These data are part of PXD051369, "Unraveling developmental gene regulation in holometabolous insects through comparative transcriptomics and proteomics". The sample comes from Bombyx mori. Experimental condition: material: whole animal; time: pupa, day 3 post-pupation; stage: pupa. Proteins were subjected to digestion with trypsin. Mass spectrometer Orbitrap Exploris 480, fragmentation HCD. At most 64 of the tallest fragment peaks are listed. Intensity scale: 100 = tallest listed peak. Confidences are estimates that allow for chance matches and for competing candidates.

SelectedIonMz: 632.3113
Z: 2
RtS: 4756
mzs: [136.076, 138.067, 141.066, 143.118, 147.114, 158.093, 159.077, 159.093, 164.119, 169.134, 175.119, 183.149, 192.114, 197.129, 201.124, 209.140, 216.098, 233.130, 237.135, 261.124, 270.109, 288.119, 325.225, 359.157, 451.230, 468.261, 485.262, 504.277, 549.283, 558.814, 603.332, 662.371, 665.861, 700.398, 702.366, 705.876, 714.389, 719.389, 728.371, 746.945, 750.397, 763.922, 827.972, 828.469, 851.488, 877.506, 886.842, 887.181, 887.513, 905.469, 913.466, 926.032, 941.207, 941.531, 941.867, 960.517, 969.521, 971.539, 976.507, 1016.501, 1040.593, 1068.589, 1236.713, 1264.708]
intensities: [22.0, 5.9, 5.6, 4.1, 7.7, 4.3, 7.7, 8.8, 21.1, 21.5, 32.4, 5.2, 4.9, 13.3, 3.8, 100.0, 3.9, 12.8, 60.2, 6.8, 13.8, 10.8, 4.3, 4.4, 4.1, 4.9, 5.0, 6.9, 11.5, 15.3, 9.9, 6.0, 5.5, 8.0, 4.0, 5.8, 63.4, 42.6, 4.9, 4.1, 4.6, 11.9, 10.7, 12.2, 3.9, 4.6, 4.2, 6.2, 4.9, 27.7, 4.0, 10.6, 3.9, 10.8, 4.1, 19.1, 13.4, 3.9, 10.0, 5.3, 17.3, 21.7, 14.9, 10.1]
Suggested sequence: ASEAWGITC[Carbamidomethyl]LR
Reliability: confident, 99%
Alternatives: none close
PTMs: carbamidomethylation on C9
Matched intensity: 23%
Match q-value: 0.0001
Taxon: Bombyx mori
Precursor neutral mass: 1262.608 Da
Residues whose order the peaks leave open: A1-S2, T8-L10
Matched peaks: b2-H2O (141.066) | y1-NH3 (158.093) | b2 (159.077) | W immonium (159.093) | y1 (175.119) | b3-H2O (270.109) | b3 (288.119) | b4 (359.157) | y4 (549.283) | y5 (662.371) | y6-NH3 (702.366) | y6 (719.389) | y7 (905.469) | y8 (976.507)